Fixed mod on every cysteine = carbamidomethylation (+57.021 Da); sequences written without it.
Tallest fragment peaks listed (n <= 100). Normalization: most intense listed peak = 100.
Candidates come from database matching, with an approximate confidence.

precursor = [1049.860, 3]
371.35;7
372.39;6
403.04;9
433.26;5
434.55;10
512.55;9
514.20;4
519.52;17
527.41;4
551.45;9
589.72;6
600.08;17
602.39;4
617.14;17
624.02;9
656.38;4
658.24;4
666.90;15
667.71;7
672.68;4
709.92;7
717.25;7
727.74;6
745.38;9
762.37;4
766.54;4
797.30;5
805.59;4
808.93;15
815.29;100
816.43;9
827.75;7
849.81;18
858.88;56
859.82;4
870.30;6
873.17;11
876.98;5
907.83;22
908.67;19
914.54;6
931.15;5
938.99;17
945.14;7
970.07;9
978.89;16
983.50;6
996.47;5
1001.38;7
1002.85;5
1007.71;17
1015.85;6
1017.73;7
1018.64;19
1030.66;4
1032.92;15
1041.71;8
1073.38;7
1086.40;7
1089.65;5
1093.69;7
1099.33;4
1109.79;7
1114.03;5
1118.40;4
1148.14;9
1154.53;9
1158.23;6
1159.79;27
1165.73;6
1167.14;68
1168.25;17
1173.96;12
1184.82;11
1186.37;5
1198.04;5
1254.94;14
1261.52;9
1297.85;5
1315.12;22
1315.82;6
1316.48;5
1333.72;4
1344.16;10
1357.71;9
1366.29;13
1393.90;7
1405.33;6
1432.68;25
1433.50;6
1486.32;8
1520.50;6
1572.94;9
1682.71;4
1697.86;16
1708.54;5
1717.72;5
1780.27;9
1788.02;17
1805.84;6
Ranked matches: {"TLEKSEQADALFVPEFANQDVPAQTGSRV": 0.99}
Mods: none; Formula: C137H215N37O48; Theoretical neutral mass: 3146.5520 Da; Share of listed intensity explained: 26%; Order not shown by the fragments: T1-F12, P14-E15, N18-D20, P22-Q24, T25-V29
Marked peaks: 745.38 y14++, 797.30 y8-H2O+, 815.29 y8+, 858.88 y16++, 870.30 b8-NH3+, 907.83 y17++, 914.54 y9+, 938.99 b17++, 1315.12 b24++, 1333.72 b12+, 1432.68 b13+, 1433.50 b13+ isotope, 1805.84 b16+

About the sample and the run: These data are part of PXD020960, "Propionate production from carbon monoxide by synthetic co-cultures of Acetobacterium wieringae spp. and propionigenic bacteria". Species listed for the study: Acetobacterium wieringae and Anaerotignum neopropionicum DSM 3847. Conditions of this sample: strain: Acetobacterium wieringae strain JM + Anaerotignum neopropionicum DSM 3847; material: cell pellet; treatment: carbon monoxide with 20 mM acetate; medium: basal medium with 1 mM formate, 0.1 g/L yeast extract, 20 mM acetate, CO/N2/CO2 (50:30:20) headspace; time: day 4; extract: SDS lysate, in-gel trypsin digest; fraction: gel slice 2. The proteins were cleaved with trypsin. MS instrument: LTQ Orbitrap | fragmentation: CID. Fragments were measured at unit resolution, so match them within 0.5 m/z.